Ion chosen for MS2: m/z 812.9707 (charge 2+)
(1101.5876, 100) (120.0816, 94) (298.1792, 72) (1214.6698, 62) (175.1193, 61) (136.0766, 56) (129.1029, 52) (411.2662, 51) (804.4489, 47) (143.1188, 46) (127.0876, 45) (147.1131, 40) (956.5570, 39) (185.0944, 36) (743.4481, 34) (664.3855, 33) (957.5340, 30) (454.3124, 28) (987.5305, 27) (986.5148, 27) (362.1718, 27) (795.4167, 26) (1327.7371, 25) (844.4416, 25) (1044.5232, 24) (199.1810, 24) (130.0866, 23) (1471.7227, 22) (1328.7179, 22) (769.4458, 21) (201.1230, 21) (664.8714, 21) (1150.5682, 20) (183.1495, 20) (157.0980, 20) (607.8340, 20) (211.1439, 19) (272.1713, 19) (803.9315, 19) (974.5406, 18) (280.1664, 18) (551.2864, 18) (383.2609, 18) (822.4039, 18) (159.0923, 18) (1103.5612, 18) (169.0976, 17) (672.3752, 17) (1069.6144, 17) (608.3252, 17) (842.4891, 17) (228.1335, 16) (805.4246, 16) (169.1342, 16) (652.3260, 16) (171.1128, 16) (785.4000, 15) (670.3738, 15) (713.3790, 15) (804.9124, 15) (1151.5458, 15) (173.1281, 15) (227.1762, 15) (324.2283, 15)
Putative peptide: SPILLGSLAH(+57.02)QIYR
Probability correct: 0.70
Other candidates: anything else - 0.30
Peaks accounted for:
(1101.5876, 100) [y9] (120.0816, 94) [unknown] (298.1792, 72) [b3] (1214.6698, 62) [y10] (175.1193, 61) [y1] (136.0766, 56) [Imm-Y] (129.1029, 52) [unknown] (411.2662, 51) [b4] (804.4489, 47) [parent-NH3++] (143.1188, 46) [unknown] (127.0876, 45) [unknown] (147.1131, 40) [unknown] (956.5570, 39) [unknown] (185.0944, 36) [b2] (743.4481, 34) [unknown] (664.3855, 33) [y11++] (957.5340, 30) [y7] (454.3124, 28) [unknown] (987.5305, 27) [unknown] (986.5148, 27) [unknown] (362.1718, 27) [unknown] (795.4167, 26) [unknown] (1327.7371, 25) [y11] (844.4416, 25) [y6] (1044.5232, 24) [unknown] (199.1810, 24) [unknown] (130.0866, 23) [unknown] (1471.7227, 22) [unknown] (1328.7179, 22) [unknown] (769.4458, 21) [y13++] (201.1230, 21) [unknown] (664.8714, 21) [unknown] (1150.5682, 20) [unknown] (183.1495, 20) [unknown] (157.0980, 20) [a2] (607.8340, 20) [y10++] (211.1439, 19) [unknown] (272.1713, 19) [unknown] (803.9315, 19) [unknown] (974.5406, 18) [unknown] (280.1664, 18) [b3-H2O] (551.2864, 18) [y9++] (383.2609, 18) [unknown] (822.4039, 18) [unknown] (159.0923, 18) [unknown] (1103.5612, 18) [unknown] (169.0976, 17) [unknown] (672.3752, 17) [unknown] (1069.6144, 17) [unknown] (608.3252, 17) [unknown] (842.4891, 17) [unknown] (228.1335, 16) [unknown] (805.4246, 16) [unknown] (169.1342, 16) [unknown] (652.3260, 16) [unknown] (171.1128, 16) [unknown] (785.4000, 15) [unknown] (670.3738, 15) [unknown] (713.3790, 15) [unknown] (804.9124, 15) [unknown] (1151.5458, 15) [unknown] (173.1281, 15) [unknown] (227.1762, 15) [unknown] (324.2283, 15) [PIL internal]

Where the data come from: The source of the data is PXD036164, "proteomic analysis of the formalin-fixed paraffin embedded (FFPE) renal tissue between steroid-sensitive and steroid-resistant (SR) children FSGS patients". Organism(s): Homo sapiens. The peptides result from digestion with trypsin. Instrument: Q Exactive HF, HCD.